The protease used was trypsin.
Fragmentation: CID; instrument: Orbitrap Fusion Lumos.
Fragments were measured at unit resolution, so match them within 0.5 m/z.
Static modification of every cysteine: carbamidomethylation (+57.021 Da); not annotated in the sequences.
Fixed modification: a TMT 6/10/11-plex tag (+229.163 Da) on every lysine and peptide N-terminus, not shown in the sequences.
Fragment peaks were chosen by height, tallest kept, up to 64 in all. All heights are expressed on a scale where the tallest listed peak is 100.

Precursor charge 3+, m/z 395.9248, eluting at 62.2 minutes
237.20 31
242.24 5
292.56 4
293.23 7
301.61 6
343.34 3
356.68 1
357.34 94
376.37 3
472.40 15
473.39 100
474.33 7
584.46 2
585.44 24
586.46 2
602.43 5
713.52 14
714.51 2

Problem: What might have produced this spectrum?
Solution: EILGAPK
Certainty: fairly high
Other contenders: IEGLAPK (very low)
Another sequence also explains some of the peaks.

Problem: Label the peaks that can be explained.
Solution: [(237.20, "y2++"), (357.34, "b5++"), (376.37, "y1"), (472.40, "b2"), (473.39, "y2"), (474.33, "y2 iso1"), (584.46, "y4-NH3"), (585.44, "b3"), (586.46, "b3 iso1"), (713.52, "b5"), (714.51, "y5")]